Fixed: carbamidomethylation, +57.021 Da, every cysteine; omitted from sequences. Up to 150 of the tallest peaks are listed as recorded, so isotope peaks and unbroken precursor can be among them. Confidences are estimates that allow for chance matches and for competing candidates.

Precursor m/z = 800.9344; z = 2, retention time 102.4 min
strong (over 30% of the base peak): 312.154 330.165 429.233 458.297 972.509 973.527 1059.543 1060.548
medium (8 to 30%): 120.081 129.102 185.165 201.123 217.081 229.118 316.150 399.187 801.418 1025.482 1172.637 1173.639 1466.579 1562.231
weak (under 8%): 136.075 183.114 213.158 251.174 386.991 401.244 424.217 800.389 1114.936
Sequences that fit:
1) ISEVLSPGTVCPLTK (prob. 90%)
Mods: only the fixed ones
Calculated monoisotopic mass: 1599.8542 Da
Intensity explained: 75%
From protein: Serpin B8 (Serpinb8, O08800)
Residues: 144-158
Species: Mus musculus
Precursor neutral mass: 1599.854 Da
Marked peaks:
- y9, 972.509
- y10, 1059.543
- y4, 458.297
- b3-H2O, 312.154
- y10 iso1, 1060.548
- b4, 429.233
- b3, 330.165
- int(SEV), 316.150
- y11, 1172.637
- y11 iso1, 1173.639
- y1-H2O, 129.102
- b2, 201.123
- int(SE), 217.081
- int(VL-CO), 185.165
- int(EV), 229.118
- int(VL), 213.158
- b2-H2O, 183.114

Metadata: This sample is of Mus musculus origin. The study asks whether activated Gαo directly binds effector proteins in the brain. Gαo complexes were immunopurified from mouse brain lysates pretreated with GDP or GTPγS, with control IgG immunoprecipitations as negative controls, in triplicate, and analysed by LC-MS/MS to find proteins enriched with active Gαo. Conditions of this sample: material: whole brain lysate immunoprecipitate; treatment: control IgG IP; extract: gel plug in-gel tryptic digest. Digestion was done with trypsin. The measurements used Q Exactive Plus as the mass spectrometer and HCD for fragmentation.